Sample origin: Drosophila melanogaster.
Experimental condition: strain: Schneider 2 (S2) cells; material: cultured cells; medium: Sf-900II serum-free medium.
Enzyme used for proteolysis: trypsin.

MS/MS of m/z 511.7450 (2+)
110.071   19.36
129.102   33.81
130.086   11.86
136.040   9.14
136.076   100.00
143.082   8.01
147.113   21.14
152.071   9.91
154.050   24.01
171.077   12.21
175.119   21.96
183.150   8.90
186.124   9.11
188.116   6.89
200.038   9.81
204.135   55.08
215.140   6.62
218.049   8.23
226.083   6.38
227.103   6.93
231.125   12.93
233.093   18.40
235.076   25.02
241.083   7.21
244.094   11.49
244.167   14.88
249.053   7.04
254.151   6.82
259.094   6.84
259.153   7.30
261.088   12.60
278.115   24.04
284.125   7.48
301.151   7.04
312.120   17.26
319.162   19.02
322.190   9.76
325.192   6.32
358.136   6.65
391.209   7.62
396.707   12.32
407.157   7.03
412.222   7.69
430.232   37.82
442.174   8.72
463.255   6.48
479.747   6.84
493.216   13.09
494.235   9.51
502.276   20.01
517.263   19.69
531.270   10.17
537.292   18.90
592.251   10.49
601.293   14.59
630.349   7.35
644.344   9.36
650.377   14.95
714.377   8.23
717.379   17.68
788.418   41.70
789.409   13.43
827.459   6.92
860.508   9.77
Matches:
* SM(+15.99)ASISPEGK (confident)
Error: +0.4 ppm
Share of listed intensity explained: 35%
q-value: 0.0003
Observed mass: 1021.475 Da
Order not fixed by the main ion series: S1-M2, P7-E8
Explained peaks:
147.113 y1
204.135 y2
430.232 y4
517.263 y5
630.349 y6
717.379 y7
788.418 y8
235.076 b2
129.102 y1-H2O
130.086 y1-NH3
186.124 y2-H2O
412.222 y4-H2O
171.077 b2-CH4SO
278.115 a3
479.747 precursor-CH4SO^2
284.125 internal PEG